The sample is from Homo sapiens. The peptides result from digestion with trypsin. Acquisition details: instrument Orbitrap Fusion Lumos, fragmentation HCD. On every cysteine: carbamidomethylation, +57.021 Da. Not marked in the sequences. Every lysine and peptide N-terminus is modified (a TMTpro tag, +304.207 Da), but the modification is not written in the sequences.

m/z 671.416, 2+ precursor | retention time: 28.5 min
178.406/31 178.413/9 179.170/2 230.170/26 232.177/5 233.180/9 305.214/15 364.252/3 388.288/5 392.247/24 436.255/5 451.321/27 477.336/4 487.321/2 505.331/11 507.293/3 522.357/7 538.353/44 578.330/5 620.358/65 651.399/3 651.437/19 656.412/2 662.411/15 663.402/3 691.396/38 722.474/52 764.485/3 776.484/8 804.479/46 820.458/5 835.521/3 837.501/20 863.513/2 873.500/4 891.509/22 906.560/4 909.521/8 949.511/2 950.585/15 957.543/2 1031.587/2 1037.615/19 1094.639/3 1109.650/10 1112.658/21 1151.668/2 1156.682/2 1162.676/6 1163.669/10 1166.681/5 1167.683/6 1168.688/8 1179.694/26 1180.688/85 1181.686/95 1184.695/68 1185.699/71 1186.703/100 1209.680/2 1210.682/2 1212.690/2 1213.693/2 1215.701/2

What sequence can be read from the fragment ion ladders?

The precursor ion at m/z 671.416 carries charge 2+, so its neutral mass is 1340.817 Da.

y series (read from the C-terminus; start 19.018, water plus a proton):
y1 451.321: +432.303 = K(+304.21)
y2 538.353: +87.032 = S
y3 651.437: +113.084 = L/I
y4 722.474: +71.037 = A
y5 837.501: +115.027 = D
y6 950.585: +113.084 = L/I
Spacing between the final y ion and MH+: 391.24 = S with the terminal +304.21

For the b series, read from the N-terminus and start from a proton (1.007):
b1 392.247: +391.240 = S with the terminal +304.21
b2 505.331: +113.084 = L/I
b3 620.358: +115.027 = D
b4 691.396: +71.038 = A
b5 804.479: +113.083 = L/I
b6 891.509: +87.030 = S
The whole peptide (MH+ - H2O) lies 432.31 above the last b ion, matching K(+304.21)

Matched to SLDALSK, 1340.816 Da calc. Note that the steps do not separate L from I.

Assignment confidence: 99%
Assigned peaks:
| m/z | ion |
|---|---|
| 451.321 | y(1) |
| 538.353 | y(2) |
| 651.437 | y(3) |
| 722.474 | y(4) |
| 837.501 | y(5) |
| 950.585 | y(6) |
| 392.247 | b(1) |
| 505.331 | b(2) |
| 620.358 | b(3) |
| 691.396 | b(4) |
| 804.479 | b(5) |
| 891.509 | b(6) |
| 487.321 | b(2)-H2O |
| 873.500 | b(6)-H2O |
| 364.252 | a(1) |
| 477.336 | a(2) |
| 663.402 | a(4) |
| 776.484 | a(5) |
| 863.513 | a(6) |
| 662.411 | p-H2O++ |
| 305.214 | whole tag |